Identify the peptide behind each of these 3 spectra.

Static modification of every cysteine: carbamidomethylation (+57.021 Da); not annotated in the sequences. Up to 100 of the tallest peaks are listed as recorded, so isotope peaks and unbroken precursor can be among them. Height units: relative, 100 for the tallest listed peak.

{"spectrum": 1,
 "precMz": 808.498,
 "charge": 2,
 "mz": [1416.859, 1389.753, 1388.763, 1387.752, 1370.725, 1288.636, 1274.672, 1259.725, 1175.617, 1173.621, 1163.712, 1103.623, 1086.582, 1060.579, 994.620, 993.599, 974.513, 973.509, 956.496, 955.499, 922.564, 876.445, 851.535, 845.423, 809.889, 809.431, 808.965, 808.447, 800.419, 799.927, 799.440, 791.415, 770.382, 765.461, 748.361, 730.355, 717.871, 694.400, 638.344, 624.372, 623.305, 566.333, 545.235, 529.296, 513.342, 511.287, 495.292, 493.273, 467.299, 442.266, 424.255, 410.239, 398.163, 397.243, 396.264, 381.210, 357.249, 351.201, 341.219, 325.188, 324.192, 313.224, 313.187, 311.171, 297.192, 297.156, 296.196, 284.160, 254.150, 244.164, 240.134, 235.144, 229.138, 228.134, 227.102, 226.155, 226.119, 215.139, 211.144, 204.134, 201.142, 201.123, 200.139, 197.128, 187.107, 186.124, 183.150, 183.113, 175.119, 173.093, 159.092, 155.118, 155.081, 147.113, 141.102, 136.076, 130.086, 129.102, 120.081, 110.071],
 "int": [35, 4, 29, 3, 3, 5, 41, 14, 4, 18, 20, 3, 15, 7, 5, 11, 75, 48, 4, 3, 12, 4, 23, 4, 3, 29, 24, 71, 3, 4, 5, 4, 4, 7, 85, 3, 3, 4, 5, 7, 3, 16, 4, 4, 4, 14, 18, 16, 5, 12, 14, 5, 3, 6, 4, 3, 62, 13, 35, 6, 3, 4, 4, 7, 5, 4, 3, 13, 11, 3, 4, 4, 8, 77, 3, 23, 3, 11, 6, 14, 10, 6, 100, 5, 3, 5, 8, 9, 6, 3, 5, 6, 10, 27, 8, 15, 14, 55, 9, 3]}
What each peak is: 129.102 (y1-H2O), 130.086 (y1-NH3), 147.113 (y1), 183.113 (b2-NH3), 200.139 (b2), 201.142 (b2 13C), 226.119 (int(APG)), 240.134 (int(AAP)), 254.150 (int(PGV)), 297.156 (int(APQ)), 297.192 (b3), 311.171 (int(PGVG)), 313.187 (int(GLAA)), 325.188 (int(APGV)), 341.219 (int(VGLA)), 357.249 (y3), 410.239 (int(APQI)), 424.255 (int(PGVGL)), 493.273 (b6-NH3), 495.292 (int(PQIGV)), 513.342 (y5), 765.461 (b9), 851.535 (y8), 922.564 (y9), 993.599 (y10), 1163.712 (y12), 1416.859 (y15)
Best candidate: KAPGVGLAAPQIGVPLK, 0.98
Modifications: none
Elemental formula: C75H130N20O19
Intensity explained: 37%
From protein: Peptide deformylase (LOC100829595, I1HNK3)
Neutral mass: 1614.981 Da

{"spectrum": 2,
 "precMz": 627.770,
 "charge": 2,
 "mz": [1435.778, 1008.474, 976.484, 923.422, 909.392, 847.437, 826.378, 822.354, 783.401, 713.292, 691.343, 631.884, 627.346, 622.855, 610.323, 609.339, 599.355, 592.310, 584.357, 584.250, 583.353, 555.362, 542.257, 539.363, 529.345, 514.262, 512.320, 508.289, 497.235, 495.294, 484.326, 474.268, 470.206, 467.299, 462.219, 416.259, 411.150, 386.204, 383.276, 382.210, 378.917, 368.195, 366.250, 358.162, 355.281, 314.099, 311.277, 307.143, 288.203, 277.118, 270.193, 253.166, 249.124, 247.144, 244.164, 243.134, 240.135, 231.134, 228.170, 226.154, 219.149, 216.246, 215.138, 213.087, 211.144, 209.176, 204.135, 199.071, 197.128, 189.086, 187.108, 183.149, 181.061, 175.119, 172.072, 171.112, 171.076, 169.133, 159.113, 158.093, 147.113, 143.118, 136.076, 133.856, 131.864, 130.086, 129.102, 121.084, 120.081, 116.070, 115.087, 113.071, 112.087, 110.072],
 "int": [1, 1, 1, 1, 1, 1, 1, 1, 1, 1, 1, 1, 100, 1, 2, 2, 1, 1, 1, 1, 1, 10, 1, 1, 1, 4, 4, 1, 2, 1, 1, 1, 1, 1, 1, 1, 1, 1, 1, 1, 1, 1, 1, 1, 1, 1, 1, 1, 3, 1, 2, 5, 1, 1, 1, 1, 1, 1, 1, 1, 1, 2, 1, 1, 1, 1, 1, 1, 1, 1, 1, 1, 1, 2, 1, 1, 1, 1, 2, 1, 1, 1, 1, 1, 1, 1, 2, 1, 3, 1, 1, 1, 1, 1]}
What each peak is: 129.102 (y1-H2O), 130.086 (y1-NH3), 136.076 (Y immonium), 147.113 (y1), 189.086 (a2), 199.071 (b2-H2O), 307.143 (y2), 314.099 (b3-H2O), 411.150 (b4-H2O), 462.219 (y7++), 470.206 (y3), 584.250 (y4), 713.292 (y5), 826.378 (y6), 923.422 (y7)
Best candidate: ESDPLENYCK, 0.90
Modifications: only the fixed ones
Elemental formula: C52H79N13O21S
Intensity explained: 6%
From protein: CP12 domain-containing protein (LOC100830724, I1HEU5)
Neutral mass: 1253.525 Da

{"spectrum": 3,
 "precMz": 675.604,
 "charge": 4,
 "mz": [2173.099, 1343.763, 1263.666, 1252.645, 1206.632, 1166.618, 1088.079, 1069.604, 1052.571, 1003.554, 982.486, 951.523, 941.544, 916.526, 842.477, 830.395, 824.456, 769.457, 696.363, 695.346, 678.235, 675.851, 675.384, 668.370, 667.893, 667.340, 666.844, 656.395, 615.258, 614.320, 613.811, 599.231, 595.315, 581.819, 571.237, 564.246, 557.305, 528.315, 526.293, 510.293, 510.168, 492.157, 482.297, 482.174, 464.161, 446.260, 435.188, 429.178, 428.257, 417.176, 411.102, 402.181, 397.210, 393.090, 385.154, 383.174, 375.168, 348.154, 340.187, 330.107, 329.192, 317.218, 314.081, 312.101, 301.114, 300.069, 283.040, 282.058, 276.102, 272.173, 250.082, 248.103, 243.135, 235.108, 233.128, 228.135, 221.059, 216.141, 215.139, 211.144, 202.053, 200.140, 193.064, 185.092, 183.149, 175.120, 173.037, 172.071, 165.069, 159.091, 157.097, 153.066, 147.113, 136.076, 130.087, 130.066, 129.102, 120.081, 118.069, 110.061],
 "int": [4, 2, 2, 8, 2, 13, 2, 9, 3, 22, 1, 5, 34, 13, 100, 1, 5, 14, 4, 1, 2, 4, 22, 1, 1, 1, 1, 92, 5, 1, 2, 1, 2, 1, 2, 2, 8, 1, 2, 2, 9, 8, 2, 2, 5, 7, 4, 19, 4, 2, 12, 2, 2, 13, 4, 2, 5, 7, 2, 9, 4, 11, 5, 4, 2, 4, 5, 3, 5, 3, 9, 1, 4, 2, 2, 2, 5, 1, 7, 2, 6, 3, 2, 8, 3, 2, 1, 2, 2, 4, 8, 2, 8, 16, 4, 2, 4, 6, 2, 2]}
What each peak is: 120.081 (F immonium), 136.076 (Y immonium), 175.120 (y1), 215.139 (a2), 216.141 (a2 13C), 243.135 (b2), 272.173 (y2), 301.114 (int(EGN)), 528.315 (y4), 824.456 (y7-H2O), 842.477 (y7), 941.544 (y8), 1343.763 (y12), 2173.099 (y19)
Best candidate: IEGNLPLYGFHDPASFVNSIQKPR, 0.90
Modifications: none
Elemental formula: C124H187N33O35
Intensity explained: 27%
From protein: 6-phosphogluconate dehydrogenase, decarboxylating (LOC100836182, I1H1C2)
Neutral mass: 2698.387 Da

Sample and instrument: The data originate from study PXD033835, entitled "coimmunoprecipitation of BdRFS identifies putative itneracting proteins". The sample was obtained from Brachypodium distachyon. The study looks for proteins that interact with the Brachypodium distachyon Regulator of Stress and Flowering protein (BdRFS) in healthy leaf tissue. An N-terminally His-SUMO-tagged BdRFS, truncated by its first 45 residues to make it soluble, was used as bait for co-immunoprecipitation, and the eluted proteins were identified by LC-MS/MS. The proteins underwent trypsin digestion. Spectra from Q Exactive HF. Processing: isotope clusters collapsed and converted to charge 1; other peaks left as measured.